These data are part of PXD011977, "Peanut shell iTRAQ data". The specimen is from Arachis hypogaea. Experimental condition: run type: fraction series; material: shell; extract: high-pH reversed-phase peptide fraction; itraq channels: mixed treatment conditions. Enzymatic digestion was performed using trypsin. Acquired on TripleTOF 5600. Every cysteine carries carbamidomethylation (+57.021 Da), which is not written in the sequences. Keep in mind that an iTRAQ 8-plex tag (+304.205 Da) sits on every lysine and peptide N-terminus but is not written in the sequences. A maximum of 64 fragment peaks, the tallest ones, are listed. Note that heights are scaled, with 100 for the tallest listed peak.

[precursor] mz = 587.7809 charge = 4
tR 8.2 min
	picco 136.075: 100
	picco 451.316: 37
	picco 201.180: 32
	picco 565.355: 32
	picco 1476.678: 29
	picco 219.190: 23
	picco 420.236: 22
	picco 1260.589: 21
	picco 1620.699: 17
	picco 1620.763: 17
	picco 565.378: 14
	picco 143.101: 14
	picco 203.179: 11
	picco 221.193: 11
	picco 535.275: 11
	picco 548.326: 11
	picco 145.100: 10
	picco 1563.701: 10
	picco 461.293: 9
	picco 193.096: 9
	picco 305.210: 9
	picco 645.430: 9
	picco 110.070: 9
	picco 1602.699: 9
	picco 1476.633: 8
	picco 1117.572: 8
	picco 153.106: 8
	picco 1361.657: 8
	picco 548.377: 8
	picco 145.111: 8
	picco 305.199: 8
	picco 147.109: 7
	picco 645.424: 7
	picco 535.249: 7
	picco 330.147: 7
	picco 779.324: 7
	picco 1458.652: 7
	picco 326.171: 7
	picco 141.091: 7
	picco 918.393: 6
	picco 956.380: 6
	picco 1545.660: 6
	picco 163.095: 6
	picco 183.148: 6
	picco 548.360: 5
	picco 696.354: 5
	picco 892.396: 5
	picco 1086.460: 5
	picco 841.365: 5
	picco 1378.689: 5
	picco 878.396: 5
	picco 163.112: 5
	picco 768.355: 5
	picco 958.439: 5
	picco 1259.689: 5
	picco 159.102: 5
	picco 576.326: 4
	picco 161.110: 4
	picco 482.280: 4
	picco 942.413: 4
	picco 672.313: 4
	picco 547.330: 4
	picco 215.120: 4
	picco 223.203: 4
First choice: DDEDRPIDTDSGYNK (confidence 0.50); alternatively DDEDRPLDTDSGYNK (confidence 0.50)
Labelled peaks under the best match:
451.32,y1+
565.36,y2+
420.24,b1+
535.28,b2+
779.32,b4+
1260.59,b8+
1361.66,b9+
1476.68,b10+
1563.70,b11+
1620.70,b12+
892.40,b13++
548.33,y2-NH3+
918.39,b5-NH3+
672.31,b9-H2O++
1458.65,b10-H2O+
1545.66,b11-H2O+
1602.70,b12-H2O+
326.17,int. PID
136.08,immonium Y
305.21,cleaved tag